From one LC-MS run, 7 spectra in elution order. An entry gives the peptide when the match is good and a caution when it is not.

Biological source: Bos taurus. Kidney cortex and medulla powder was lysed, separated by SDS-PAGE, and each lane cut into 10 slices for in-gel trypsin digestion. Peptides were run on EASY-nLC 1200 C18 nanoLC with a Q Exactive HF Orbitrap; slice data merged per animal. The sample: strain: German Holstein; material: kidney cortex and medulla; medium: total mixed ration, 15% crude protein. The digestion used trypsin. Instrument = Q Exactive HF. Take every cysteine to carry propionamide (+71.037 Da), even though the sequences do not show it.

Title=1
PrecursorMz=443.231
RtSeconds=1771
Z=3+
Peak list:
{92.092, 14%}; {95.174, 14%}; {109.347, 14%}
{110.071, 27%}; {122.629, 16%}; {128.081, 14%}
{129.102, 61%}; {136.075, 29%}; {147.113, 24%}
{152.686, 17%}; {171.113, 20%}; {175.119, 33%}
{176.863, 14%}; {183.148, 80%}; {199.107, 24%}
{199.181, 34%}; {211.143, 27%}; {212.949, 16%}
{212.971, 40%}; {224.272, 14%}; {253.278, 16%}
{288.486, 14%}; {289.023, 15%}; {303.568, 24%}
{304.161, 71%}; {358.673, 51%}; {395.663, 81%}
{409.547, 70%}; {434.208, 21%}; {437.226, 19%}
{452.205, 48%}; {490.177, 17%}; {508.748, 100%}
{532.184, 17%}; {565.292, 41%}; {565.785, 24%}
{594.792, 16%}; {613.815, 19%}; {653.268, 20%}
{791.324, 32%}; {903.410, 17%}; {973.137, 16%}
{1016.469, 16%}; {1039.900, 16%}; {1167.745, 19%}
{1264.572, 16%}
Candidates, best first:
1. TPILLHD[Dehydrated]HDER, probability 45%
2. TPILLHDHD[Dehydrated]ER, probability 45%
Protein match: N-acyl-aliphatic-L-amino acid amidohydrolase (ACY1, F1MR63)
Measured neutral mass: 1326.671 Da
Fragment annotation (first sequence): 110.071 [imm(H)], 171.113 [a2], 175.119 [y1], 199.107 [b2], 304.161 [y2], 395.663 [y6(2+)], 409.547 [y10(3+)], 437.226 [precursor-H2O(3+)], 452.205 [y7(2+)], 508.748 [y8(2+)], 565.292 [y9(2+)], 613.815 [y10(2+)], 653.268 [y5], 903.410 [y7]

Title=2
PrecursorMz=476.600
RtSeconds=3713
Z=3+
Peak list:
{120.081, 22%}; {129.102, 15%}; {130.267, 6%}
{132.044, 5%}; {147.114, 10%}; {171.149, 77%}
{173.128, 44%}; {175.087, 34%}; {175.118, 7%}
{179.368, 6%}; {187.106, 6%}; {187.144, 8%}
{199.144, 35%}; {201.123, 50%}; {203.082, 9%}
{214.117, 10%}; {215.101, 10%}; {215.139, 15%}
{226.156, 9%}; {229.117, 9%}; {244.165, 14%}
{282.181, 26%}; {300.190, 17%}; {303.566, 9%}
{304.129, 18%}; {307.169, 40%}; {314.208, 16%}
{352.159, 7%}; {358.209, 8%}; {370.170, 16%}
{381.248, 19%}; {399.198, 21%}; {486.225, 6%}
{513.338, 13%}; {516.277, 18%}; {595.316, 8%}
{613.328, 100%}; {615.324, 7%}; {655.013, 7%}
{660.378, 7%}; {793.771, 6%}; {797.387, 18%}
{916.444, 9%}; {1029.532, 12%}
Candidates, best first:
1. VVTVLTW[Oxidation]PGTNPK, probability 75%
Measured neutral mass: 1426.778 Da
Fragment annotation: 129.102 [y1-H2O], 147.114 [y1], 171.149 [a2], 173.128 [int. VT-CO], 187.144 [int. LT-CO], 199.144 [b2], 201.123 [int. VT], 215.139 [int. LT], 226.156 [y2-H2O], 244.165 [y2], 282.181 [b3-H2O], 300.190 [b3], 304.129 [int. TW[Oxidation]], 307.169 [y6(2+)], 314.208 [int. TVL], 358.209 [y3], 370.170 [int. PGTN], 381.248 [b4-H2O], 399.198 [y7-H2O(2+)], 516.277 [y5], 595.316 [y6-H2O], 613.328 [y6], 615.324 [y11(2+)], 797.387 [y7-H2O], 916.444 [y8], 1029.532 [y9]

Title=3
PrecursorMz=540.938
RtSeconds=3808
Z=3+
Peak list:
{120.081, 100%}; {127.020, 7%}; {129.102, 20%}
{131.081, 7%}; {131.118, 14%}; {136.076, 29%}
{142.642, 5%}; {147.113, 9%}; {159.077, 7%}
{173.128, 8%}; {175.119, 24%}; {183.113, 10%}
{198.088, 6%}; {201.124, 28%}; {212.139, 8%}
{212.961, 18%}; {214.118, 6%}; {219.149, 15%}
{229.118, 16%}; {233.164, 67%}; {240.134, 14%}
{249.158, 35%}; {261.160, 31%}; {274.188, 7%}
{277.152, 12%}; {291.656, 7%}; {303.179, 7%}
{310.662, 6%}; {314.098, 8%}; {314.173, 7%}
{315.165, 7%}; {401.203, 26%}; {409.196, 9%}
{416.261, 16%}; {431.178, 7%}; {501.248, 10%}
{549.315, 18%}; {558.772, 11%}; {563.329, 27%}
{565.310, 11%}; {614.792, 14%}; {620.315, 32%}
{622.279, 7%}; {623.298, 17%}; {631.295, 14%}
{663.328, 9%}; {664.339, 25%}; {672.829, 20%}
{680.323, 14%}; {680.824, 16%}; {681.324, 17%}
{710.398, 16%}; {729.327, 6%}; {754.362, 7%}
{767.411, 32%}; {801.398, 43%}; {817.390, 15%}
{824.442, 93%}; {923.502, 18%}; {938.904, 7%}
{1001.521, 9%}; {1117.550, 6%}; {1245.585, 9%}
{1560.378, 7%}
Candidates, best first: unassigned
Measured neutral mass: 1619.792 Da

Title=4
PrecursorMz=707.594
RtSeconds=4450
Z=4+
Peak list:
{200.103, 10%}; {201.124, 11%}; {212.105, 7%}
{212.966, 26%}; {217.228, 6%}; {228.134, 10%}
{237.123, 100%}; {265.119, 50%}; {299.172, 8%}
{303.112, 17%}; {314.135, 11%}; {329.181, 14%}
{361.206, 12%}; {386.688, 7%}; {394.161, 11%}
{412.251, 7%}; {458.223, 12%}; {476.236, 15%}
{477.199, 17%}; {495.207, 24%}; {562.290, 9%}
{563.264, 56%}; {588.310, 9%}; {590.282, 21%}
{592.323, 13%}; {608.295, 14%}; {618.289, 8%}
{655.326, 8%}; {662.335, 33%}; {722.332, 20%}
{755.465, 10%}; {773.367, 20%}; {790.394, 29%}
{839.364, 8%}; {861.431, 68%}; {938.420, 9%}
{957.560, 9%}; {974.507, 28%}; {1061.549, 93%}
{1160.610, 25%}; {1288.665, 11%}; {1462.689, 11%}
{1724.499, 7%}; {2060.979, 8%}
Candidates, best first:
1. TYETINPTDGSALCQVSLAQVSDVDK picked at isotope +2, probability 99%
PTMs: only the fixed ones
Protein match: 10-formyltetrahydrofolate dehydrogenase (ALDH1L1, E1BMG9)
Measured neutral mass: 2826.347 Da (M+2 peak)
Fragment annotation: 200.103 [int. AQ], 201.124 [int. SL], 212.105 [int. NP], 228.134 [int. IN], 237.123 [a2], 265.119 [b2], 299.172 [int. AQV], 303.112 [int. CQ], 314.135 [int. PTD], 329.181 [int. TIN], 361.206 [y3], 386.688 [y7-H2O(2+)], 394.161 [b3], 458.223 [y4-H2O], 476.236 [y4], 477.199 [b4-H2O], 495.207 [b4], 563.264 [y5], 590.282 [b5-H2O], 608.295 [b5], 662.335 [y6], 722.332 [b6], 773.367 [y7-NH3], 790.394 [y7], 861.431 [y8], 974.507 [y9], 1061.549 [y10], 1160.610 [y11], 1288.665 [y12]

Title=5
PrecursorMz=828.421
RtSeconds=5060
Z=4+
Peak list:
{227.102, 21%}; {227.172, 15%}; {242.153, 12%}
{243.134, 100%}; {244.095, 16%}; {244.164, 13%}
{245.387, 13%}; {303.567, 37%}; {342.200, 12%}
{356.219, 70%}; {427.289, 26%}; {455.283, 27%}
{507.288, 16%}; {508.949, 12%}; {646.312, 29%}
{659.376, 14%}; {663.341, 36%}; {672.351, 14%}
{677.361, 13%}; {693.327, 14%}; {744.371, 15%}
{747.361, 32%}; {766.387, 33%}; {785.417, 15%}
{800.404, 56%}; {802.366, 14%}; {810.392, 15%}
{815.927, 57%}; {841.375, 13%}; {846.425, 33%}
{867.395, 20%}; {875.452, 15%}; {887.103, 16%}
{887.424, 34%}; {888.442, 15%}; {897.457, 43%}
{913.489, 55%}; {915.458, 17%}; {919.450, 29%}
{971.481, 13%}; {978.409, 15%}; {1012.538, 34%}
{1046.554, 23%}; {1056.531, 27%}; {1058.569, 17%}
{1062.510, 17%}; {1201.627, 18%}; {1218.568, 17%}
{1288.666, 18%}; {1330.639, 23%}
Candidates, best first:
1. LELVPVPESAYGN[Deamidated]FYVGDAYLVLHTTQASR, probability 60%
2. LELVPVPESAYGNFYVGDAYLVLHTTQASR picked at isotope +1, probability 30%
Protein match: Scinderin (SCIN, Q28046)
Measured neutral mass: 3309.655 Da
Fragment annotation (first sequence): 227.102 [int. PE], 243.134 [b2], 342.200 [int. ELV], 356.219 [b3], 427.289 [a4], 455.283 [b4], 646.312 [y6-NH3], 663.341 [y6], 766.387 [y14(2+)], 800.404 [y7], 815.927 [y15(2+)], 887.424 [y24(3+)], 888.442 [y16-H2O(2+)], 897.457 [y16(2+)], 913.489 [y8], 1012.538 [y9], 1330.639 [y24(2+)]

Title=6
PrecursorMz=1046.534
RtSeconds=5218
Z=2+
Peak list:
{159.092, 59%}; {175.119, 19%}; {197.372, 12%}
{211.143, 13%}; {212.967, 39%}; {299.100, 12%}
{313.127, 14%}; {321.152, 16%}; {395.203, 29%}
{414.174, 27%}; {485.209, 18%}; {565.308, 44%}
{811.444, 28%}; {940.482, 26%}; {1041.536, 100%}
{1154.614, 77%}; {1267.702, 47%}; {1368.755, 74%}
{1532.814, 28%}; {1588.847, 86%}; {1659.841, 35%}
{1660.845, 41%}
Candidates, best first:
1. GSWTAGYTLITEFVGLGYR picked at isotope +1, probability 99%
PTMs: none
Protein match: Solute carrier family 22 member 1 (SLC22A1, A7MBE0)
Measured neutral mass: 2091.053 Da (M+1 peak)
Fragment annotation: 159.092 [imm(W)], 175.119 [y1], 313.127 [b3-H2O], 321.152 [y2-NH3], 395.203 [y3], 414.174 [b4-H2O], 485.209 [b5-H2O], 565.308 [y5], 811.444 [y7], 940.482 [y8], 1041.536 [y9], 1154.614 [y10], 1267.702 [y11], 1368.755 [y12], 1588.847 [y14], 1659.841 [y15], 1660.845 [y15 iso1]

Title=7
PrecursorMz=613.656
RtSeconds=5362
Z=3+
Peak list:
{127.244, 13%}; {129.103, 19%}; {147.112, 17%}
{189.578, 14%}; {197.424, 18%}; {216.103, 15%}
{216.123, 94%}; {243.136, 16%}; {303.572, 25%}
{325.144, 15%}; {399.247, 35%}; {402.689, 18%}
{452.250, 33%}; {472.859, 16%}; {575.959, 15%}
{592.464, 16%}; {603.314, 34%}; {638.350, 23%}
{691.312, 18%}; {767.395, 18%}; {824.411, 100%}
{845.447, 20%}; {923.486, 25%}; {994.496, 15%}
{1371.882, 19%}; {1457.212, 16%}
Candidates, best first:
1. FDVAGIIEAVGESVSAFK, probability 90%
PTMs: none
Protein match: Zeta-crystallin (CRYZ, O97764)
Measured neutral mass: 1837.946 Da
Fragment annotation: 129.103 [y1-H2O], 147.112 [y1], 243.136 [int. IE], 452.250 [y4], 603.314 [b6], 638.350 [y6], 767.395 [y7], 824.411 [y8], 845.447 [b8], 923.486 [y9]